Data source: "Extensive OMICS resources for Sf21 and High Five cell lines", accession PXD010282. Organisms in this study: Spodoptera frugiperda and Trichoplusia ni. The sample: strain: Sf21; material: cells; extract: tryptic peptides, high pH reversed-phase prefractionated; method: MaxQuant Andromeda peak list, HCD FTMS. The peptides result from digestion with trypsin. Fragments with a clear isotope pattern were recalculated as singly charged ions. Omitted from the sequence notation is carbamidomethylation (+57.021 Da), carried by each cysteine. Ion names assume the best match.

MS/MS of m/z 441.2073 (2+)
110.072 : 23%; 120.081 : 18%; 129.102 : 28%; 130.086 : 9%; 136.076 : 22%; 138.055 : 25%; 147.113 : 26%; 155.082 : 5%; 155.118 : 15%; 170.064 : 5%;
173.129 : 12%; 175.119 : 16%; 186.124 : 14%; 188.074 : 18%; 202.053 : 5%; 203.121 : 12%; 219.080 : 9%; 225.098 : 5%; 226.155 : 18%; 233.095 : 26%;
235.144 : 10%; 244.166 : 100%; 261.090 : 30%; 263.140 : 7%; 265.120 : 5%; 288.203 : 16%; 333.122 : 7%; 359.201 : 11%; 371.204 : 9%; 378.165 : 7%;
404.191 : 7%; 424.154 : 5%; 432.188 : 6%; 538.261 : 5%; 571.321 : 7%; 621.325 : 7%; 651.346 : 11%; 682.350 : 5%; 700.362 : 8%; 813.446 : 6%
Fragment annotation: {"y1-H2O": 129.102, "y1-NH3": 130.086, "Y immonium": 136.076, "y1": 147.113, "y2-H2O": 226.155, "a2": 233.095, "y2": 244.166, "b2": 261.090, "int YVD": 378.165, "b3": 424.154, "y5": 621.325}
Leading candidate: MEYVDPK
Match confidence: 0.90
Molecular formula: C39H60N8O13S
Monoisotopic mass: 880.4001 Da
Precursor error: -0.0 ppm
Explained intensity: 48%
Backbone bonds with an ion: 4 of 6